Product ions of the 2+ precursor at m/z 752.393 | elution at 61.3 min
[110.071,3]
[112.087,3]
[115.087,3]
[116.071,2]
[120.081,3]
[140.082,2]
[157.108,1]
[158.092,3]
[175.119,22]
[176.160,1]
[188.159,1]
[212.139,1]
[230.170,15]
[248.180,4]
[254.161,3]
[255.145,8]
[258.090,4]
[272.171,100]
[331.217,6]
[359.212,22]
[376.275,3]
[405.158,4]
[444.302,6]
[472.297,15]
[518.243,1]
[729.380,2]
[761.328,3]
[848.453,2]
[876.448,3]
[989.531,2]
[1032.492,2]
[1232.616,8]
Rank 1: (tmt)-EIPC(cam)FIAGDPR [very high, 99%]
Mods: a TMT 6/10/11-plex tag on the N-terminus and carbamidomethylation on C4
Chemical formula: C64[13C]4H107N16[15N]O19S
Calculated mass: 1502.7754 Da
Bond coverage: 7 of 10
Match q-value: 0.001
Protein match: Myeloid-specific peroxidase (mpx, I3J6I9)
Residues the ladder does not order: P3-C4, A7-D9
Assignments: 112.087 -> imm R-NH3 | 120.081 -> imm F | 157.108 -> y1-H2O | 158.092 -> y1-NH3 | 175.119 -> y1 | 230.170 -> cleaved tag | 254.161 -> y2-H2O | 255.145 -> y2-NH3 | 258.090 -> int(PC(cam)) | 272.171 -> y2 | 331.217 -> a1 | 359.212 -> b1 | 405.158 -> int(PC(cam)F) | 444.302 -> a2 | 472.297 -> b2 | 518.243 -> int(IPC(cam)F) | 729.380 -> b4 | 848.453 -> a5 | 876.448 -> b5 | 989.531 -> b6 | 1032.492 -> y9 | 1232.616 -> b9

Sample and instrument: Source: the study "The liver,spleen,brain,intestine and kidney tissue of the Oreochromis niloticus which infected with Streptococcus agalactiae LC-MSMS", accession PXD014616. Source organism: Oreochromis niloticus niloticus. Sample conditions: fraction: 10. Proteolytic enzyme: trypsin. Which instrument and fragmentation? Q Exactive and HCD.